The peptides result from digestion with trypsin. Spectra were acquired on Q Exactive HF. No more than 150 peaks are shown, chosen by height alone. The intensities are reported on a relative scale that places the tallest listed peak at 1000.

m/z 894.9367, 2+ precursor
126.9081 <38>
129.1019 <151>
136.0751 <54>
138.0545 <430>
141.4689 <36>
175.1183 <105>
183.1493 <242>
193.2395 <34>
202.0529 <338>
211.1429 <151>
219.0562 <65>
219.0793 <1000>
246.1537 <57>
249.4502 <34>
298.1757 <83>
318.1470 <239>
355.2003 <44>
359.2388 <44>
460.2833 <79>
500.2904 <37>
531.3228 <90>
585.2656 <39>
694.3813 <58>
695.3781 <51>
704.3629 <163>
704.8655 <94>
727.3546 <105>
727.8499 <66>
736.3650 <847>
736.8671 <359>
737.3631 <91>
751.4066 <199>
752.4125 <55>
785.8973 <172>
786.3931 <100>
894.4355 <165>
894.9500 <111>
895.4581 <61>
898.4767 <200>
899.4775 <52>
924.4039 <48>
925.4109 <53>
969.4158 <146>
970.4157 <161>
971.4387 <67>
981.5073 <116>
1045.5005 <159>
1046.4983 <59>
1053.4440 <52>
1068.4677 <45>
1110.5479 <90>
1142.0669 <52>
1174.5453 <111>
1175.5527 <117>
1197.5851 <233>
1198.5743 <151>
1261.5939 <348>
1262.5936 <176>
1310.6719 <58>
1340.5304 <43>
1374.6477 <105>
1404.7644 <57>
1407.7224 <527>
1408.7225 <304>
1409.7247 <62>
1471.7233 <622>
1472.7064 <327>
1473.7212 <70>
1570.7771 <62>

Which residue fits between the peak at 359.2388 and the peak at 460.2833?
Gap 101.0445: threonine (T), residue mass 101.0477.

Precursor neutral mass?
The value is 1787.859 Da, the product of (m/z − 1.00728) and 2.

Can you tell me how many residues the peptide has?
Its length is 16 residues.

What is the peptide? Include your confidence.
AM(+15.99)VPLSEM(+15.99)FGYATALR
Match confidence: firm

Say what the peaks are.
| m/z | ion |
|---|---|
| 136.0751 | Y immonium |
| 175.1183 | y1 |
| 183.1493 | int. PL-CO |
| 211.1429 | int. PL |
| 219.0793 | b2 |
| 298.1757 | int. PLS |
| 318.1470 | b3 |
| 359.2388 | y3 |
| 460.2833 | y4 |
| 531.3228 | y5 |
| 694.3813 | y6 |
| 695.3781 | y6 iso1 |
| 704.3629 | y13-CH4SO^2 |
| 704.8655 | y13-CH4SO^2 iso1 |
| 727.3546 | y13-H2O^2 |
| 727.8499 | y13-H2O^2 iso1 |
| 736.3650 | y13^2 |
| 736.8671 | y13^2 iso1 |
| 737.3631 | y13^2 iso2 |
| 751.4066 | y7 |
| 752.4125 | y7 iso1 |
| 785.8973 | y14^2 |
| 898.4767 | y8 |
| 981.5073 | y9-CH4SO |
| 1045.5005 | y9 |
| 1046.4983 | y9 iso1 |
| 1110.5479 | y10-CH4SO |
| 1174.5453 | y10 |
| 1175.5527 | y10 iso1 |
| 1197.5851 | y11-CH4SO |
| 1261.5939 | y11 |
| 1262.5936 | y11 iso1 |
| 1310.6719 | y12-CH4SO |
| 1374.6477 | y12 |
| 1407.7224 | y13-CH4SO |
| 1408.7225 | y13-CH4SO iso1 |
| 1409.7247 | y13-CH4SO iso2 |
| 1471.7233 | y13 |
| 1570.7771 | y14 |
Apparently also in the isolation window: AKEEAEKLGGLTITSVESWYDEPK (3+, m/z 894.11): b7 786.3931, b8 899.4775, y7 924.4039, y8 1053.4440